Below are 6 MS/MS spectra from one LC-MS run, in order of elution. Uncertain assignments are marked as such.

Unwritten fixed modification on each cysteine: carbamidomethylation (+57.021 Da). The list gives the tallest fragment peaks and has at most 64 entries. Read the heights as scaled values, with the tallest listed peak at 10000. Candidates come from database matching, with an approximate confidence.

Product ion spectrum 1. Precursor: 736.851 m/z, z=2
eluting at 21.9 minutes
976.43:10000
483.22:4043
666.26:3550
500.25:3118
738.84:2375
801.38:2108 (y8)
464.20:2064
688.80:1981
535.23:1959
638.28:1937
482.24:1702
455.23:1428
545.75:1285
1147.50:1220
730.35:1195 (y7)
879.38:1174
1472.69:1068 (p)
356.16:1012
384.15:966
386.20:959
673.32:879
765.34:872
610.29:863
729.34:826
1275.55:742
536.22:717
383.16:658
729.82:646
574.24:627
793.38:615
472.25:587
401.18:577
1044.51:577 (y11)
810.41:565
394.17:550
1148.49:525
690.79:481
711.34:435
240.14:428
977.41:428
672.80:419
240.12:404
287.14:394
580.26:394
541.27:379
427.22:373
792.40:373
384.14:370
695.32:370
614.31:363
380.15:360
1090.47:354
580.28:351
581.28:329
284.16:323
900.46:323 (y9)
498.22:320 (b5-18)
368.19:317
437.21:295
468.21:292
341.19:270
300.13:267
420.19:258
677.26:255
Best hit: GLEESGVAPDSAANR
Confidence: strong, 90%
Alternative assignments: none

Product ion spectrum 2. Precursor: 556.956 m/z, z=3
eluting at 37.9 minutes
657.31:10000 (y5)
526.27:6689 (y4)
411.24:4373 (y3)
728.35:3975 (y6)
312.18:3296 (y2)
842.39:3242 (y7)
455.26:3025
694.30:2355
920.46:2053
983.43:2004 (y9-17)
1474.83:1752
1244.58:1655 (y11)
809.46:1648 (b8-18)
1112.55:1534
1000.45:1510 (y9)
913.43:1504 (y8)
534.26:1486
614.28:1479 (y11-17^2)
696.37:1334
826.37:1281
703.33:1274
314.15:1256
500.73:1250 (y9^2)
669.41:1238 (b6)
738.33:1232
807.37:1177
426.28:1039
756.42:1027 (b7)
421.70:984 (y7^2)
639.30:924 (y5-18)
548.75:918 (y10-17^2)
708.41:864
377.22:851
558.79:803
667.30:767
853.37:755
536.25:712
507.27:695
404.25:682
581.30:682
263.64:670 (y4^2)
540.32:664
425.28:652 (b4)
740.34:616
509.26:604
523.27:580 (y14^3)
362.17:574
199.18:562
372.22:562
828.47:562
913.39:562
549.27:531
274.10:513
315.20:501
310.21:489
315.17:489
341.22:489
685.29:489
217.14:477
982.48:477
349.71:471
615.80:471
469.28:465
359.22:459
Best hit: TPIIMLSANAMDVHR
Confidence: very strong, 99%
Alternative assignments: none

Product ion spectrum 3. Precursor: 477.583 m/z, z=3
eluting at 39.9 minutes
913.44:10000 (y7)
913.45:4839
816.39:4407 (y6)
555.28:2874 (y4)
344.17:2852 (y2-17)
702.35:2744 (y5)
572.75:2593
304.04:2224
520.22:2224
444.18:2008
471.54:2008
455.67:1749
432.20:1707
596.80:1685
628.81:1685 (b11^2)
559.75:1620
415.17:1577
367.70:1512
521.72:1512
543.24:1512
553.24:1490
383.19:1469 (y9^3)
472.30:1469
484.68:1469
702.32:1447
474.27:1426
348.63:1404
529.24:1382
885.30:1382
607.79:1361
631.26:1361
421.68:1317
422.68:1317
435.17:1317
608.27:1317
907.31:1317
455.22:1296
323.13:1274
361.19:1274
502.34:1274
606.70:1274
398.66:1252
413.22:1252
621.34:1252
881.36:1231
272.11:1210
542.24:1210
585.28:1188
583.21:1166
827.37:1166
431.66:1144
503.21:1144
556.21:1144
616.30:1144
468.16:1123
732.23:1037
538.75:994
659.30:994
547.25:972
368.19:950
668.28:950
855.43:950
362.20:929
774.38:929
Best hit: AIVSFPNFGHWR
Confidence: strong, 90%
Alternative assignments: none

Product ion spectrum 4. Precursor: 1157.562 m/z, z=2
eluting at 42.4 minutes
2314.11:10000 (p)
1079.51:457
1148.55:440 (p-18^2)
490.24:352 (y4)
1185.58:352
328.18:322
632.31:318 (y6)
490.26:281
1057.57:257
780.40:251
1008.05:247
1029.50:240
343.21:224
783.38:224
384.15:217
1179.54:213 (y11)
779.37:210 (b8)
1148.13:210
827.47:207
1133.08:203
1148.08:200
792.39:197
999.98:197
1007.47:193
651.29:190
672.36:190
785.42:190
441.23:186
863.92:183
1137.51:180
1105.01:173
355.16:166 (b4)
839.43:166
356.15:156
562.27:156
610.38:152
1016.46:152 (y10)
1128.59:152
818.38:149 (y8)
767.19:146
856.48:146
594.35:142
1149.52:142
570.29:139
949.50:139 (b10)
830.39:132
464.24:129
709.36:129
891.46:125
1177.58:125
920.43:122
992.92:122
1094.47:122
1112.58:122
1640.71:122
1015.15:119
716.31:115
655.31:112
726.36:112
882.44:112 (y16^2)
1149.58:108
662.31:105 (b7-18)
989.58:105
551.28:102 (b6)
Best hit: AEGPPVEVGIWYPTDAAASPMR
Confidence: strong, 90%
Alternative assignments: none

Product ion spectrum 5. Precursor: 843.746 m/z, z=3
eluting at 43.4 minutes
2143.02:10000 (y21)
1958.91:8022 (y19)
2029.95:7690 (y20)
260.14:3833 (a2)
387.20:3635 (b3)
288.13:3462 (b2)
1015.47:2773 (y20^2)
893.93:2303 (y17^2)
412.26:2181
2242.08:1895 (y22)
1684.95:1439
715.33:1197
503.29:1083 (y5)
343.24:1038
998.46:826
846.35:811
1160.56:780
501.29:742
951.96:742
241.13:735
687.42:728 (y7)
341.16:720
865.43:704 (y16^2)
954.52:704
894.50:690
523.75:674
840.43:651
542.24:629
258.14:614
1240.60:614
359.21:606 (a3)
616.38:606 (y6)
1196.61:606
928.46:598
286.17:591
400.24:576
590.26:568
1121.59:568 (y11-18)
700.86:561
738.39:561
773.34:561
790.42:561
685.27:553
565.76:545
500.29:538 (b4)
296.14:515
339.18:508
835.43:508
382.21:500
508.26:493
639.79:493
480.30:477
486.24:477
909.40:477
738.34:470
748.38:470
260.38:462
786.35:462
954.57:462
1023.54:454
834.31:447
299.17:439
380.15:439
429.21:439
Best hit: TWVIAGDGCLMEGVSHEAISIAGR
Confidence: strong, 90%
Alternative assignments: none

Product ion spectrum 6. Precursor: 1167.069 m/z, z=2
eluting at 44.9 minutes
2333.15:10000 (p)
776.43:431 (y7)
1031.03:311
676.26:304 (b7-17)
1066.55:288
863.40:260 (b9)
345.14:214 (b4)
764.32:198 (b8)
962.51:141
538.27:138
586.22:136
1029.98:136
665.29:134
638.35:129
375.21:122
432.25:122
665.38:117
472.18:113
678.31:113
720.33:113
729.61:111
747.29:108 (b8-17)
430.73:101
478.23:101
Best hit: SDAAQGYAVFGYVVEGMDVVKK
Confidence: weak, 60%
Alternative assignments: something unlisted - weak, 40%

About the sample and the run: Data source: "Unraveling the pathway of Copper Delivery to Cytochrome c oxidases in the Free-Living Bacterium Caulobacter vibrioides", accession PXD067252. Sample species: Caulobacter vibrioides NA1000. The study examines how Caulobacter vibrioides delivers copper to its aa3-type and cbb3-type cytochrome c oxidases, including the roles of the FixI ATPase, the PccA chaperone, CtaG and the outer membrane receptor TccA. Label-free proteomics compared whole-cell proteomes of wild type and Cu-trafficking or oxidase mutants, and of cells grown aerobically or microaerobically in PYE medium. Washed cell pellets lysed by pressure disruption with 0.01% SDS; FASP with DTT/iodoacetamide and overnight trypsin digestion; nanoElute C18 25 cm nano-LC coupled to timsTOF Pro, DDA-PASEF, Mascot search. Recorded for this sample: strain: NA1000; material: whole cells. The enzyme used for digestion was trypsin. Acquisition instrument: timsTOF Pro.